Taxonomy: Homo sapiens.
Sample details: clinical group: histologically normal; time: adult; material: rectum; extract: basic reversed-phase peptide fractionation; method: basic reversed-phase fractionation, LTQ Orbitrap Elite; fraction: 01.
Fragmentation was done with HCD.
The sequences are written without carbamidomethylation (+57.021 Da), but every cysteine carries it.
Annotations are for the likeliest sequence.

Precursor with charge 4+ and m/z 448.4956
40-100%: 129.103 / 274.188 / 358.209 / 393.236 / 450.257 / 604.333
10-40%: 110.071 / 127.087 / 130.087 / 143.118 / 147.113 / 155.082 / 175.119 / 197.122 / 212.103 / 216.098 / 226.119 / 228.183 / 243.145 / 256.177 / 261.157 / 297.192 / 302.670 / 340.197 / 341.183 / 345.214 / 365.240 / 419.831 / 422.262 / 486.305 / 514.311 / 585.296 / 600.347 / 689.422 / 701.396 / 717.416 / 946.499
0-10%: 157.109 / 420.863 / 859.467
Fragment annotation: 110.07: immonium H, 127.09: internal GP-CO, 129.10: y1-H2O, 130.09: y1-NH3, 147.11: y1, 155.08: internal GP, 197.12: b3 2+, 212.10: internal PN, 216.10: internal QS, 228.18: a2, 243.15: y2-H2O, 256.18: b2, 261.16: y2, 302.67: b6 2+, 340.20: y3-H2O, 341.18: y3-NH3, 358.21: y3, 365.24: a3, 393.24: b3, 422.26: a4, 450.26: b4, 486.31: y4, 600.35: y5, 604.33: b6, 689.42: a7, 701.40: y6, 717.42: b7, 859.47: y8, 946.50: y9
Best match: RVHGPGIQSGTTNKPNK
ID confidence: 99%
Precursor error: -0.8 ppm
Intensity explained: 80%
Organism: Homo sapiens
Stretches of unproven order: R1-V2, P5-G6, G10-T11